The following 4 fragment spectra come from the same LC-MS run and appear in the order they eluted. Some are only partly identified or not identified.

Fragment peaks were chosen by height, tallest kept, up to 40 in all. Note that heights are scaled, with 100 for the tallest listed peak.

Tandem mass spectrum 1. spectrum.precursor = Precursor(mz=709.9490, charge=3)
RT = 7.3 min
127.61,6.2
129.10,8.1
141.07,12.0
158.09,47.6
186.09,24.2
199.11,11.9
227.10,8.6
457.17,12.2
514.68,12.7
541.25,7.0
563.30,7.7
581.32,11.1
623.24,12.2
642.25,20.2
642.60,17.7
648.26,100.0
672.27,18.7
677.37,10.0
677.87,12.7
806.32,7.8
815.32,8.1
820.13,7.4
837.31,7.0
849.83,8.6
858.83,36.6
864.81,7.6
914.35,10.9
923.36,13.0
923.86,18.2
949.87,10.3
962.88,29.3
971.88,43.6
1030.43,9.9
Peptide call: NAPESGKAETDDGAAEPTSGEG + a calcium ion in place of two protons (+37.947 Da) (site open), 0.40
Annotated peaks: 158.09 a2+; 186.09 b2+; 648.26 y20+++; 815.32 y17++; 849.83 y18-H2O++; 858.83 y18++; 914.35 y19-H2O++; 923.36 y19++; 923.86 y19++ iso1; 962.88 y20-H2O++; 971.88 y20++

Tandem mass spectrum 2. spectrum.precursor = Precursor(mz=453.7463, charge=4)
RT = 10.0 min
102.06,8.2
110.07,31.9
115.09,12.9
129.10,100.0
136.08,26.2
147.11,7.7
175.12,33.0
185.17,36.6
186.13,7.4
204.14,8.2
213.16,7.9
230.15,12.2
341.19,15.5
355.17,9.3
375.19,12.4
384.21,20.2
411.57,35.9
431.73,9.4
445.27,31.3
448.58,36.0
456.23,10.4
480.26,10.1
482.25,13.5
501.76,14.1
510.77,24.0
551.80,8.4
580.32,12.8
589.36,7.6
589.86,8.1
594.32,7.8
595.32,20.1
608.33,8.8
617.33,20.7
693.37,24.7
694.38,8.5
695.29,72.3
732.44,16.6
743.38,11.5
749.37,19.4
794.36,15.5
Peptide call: TKPH(+15.99)VNVGTIGHVDHGK, 0.75 or TKP(+15.99)HVNVGTIGHVDHGK, 0.10
The fragments leave the site open.
Protein match: Elongation factor Tu (tuf, A0A8S0W6T7) | Residues: 9-25
Annotated peaks (best match): 110.07 Imm-H; 129.10 y1-H2O+; 147.11 y1+; 186.13 y2-H2O+; 204.14 y2+; 230.15 b2+; 341.19 y3+; 375.19 y7++; 431.73 y8++; 480.26 b4+; 482.25 y9++; 501.76 y10-H2O++; 510.77 y10++; 551.80 b11-H2O++; 608.33 y12-H2O++; 617.33 y12++; 693.37 b6+; 743.38 y14++; 749.37 y7+

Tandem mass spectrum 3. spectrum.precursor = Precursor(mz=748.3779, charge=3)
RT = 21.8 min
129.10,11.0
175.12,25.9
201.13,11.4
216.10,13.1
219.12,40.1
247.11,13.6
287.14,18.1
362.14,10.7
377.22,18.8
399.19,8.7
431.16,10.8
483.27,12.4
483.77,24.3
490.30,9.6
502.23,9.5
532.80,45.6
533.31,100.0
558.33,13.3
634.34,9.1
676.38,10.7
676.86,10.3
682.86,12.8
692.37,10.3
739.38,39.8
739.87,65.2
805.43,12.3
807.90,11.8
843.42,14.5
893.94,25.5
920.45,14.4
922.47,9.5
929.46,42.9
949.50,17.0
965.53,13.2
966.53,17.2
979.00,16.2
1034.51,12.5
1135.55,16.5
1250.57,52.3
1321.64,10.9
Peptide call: TGGAVATAFDQIDKAPE(-18.01)ERER, 0.10 or TGGAVATAFDQIDKAPEE(-18.01)RER, 0.10 or TGGAVATAFDQIDKAPEERE(-18.01)R, 0.10 or TGGAVATAFDQID(-18.01)KAPEERER, 0.05
The fragments leave the site open.
Annotated peaks (best match): 175.12 y1+; 216.10 b3+; 287.14 b4+; 807.90 y13++; 843.42 y14++; 893.94 y15++; 920.45 y16-H2O++; 929.46 y16++; 979.00 y17++; 1034.51 y19-NH3++

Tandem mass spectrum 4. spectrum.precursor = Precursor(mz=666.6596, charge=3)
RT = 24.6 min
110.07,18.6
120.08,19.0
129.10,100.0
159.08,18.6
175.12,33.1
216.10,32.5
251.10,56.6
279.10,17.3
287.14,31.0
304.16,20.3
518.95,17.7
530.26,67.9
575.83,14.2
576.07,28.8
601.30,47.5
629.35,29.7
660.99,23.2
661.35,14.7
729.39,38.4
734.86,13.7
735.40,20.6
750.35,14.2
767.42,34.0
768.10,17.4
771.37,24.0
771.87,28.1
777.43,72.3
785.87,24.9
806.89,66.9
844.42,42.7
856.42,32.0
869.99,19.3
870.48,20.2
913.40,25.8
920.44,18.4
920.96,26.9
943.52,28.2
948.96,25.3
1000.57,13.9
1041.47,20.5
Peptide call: TGGAVATAFDQIDKAPEER + a sodium ion in place of a proton (+21.982 Da) (site open), 0.90
Protein match: Elongation factor Tu (tuf, A0A8S0W6T7) | Residues: 39-57
Annotated peaks: 120.08 Imm-F; 159.08 b2+; 175.12 y1+; 216.10 b3+; 287.14 b4+; 304.16 y2+; 530.26 y4+; 601.30 y5+; 660.99 precursor-NH3+++; 729.39 y6+; 734.86 b15++; 771.37 y13++; 771.87 y13++ iso1; 806.89 y14++; 844.42 y7+; 856.42 y15++; 920.44 y17++; 948.96 y18++; 1041.47 b11+

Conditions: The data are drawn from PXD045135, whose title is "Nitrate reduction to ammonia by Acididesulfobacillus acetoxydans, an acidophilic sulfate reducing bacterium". The sample derives from Acididesulfobacillus acetoxydans. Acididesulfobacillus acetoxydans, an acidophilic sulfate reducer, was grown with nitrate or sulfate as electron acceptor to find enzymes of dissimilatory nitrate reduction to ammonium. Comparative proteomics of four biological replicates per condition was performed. Sample conditions: strain: DSM 29876; material: cells; medium: anoxic basal medium with glycerol and yeast extract; time: mid-exponential phase; treatment: nitrate as electron acceptor (20 mM nitrate). The protease here was trypsin. Recorded with HCD fragmentation (instrument: Orbitrap Exploris 480).